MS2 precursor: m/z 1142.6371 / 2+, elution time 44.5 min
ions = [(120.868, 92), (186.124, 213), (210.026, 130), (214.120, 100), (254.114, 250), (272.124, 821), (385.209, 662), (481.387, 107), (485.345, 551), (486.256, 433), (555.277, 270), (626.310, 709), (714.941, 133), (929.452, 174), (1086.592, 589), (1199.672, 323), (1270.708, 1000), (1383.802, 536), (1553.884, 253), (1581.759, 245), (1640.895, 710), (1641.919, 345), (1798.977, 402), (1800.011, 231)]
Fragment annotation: 1270.71 = y11; 272.12 = b3; 626.31 = b7-18; 385.21 = b4; 1086.59 = y9; 485.35 = y4; 1383.80 = y12; 486.26 = b5; 1798.98 = y17; 1199.67 = y10; 555.28 = b6-18; 1553.88 = y14; 254.11 = b3-18
Proposed peptides: {"[Acetyl]-ATGLTSASGLLALLEETEPKLK": 0.90}
Modified residues: acetylation on the N-terminus | Precursor error: +1.0 ppm | Matched intensity: 73% | Bond coverage: 9 of 21 | From protein: Proteasome 26S subunit, nonATPase, 1, putative (ACA1_128490, L8GVI7) | Protein positions: 2-23 | Species: Acanthamoeba castellanii | Measured neutral mass: 2283.260 Da | Residues whose order the peaks leave open: A1-G3, S6-S8, G9-L10, L14-E18, P19-K22

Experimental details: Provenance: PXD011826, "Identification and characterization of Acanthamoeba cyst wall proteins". The analysed material came from Acanthamoeba castellanii str. Neff. Conditions of this sample: strain: Neff; material: purified mature cyst walls. The peptides come from proteins digested with trypsin.